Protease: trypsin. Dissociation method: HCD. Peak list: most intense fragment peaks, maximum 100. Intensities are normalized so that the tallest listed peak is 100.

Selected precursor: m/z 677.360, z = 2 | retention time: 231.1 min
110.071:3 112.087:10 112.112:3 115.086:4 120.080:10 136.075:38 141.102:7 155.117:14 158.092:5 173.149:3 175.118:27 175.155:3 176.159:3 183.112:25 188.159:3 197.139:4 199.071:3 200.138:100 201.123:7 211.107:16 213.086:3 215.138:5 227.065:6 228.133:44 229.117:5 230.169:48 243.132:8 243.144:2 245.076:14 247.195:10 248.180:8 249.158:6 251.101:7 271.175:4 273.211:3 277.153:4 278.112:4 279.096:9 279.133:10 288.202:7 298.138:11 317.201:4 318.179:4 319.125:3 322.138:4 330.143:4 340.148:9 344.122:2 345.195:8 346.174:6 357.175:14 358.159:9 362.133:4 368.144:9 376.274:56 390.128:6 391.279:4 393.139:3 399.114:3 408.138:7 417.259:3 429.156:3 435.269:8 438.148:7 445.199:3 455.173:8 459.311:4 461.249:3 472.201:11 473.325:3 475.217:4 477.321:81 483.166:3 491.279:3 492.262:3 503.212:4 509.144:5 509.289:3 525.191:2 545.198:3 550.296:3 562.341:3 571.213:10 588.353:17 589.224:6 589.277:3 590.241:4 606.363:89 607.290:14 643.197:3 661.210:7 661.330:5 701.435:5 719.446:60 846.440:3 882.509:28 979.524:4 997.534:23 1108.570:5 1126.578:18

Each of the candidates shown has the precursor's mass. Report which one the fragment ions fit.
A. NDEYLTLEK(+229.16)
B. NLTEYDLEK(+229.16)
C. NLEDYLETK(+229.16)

Answer C: NLEDYLETK(+229.16). Looking at matched b and y ions, we get 2 for A, 3 for B and 10 for C.

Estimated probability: 0.99
Peak labels:
a2: 200.138
y3: 606.363
y2: 477.321
y4: 719.446
y1: 376.274
whole tag: 230.169
b2: 228.133
Imm-Y: 136.075
y5: 882.509
y6: 997.534
y7: 1126.578
y3-H2O: 588.353
b2-NH3: 211.107
internal ED: 245.076
b3: 357.175
b4: 472.201
b3-NH3: 340.148
internal DY: 279.096
internal LED: 358.159
internal LE: 243.132
b4-NH3: 455.173
internal DY-CO: 251.101
internal EDY: 408.138
internal YL-CO: 249.158
internal EDY-H2O: 390.128
internal ED-H2O: 227.065
y4-H2O: 701.435
y7-H2O: 1108.570
internal LE-CO: 215.138
y2-H2O: 459.311
internal YL: 277.153
y6-H2O: 979.524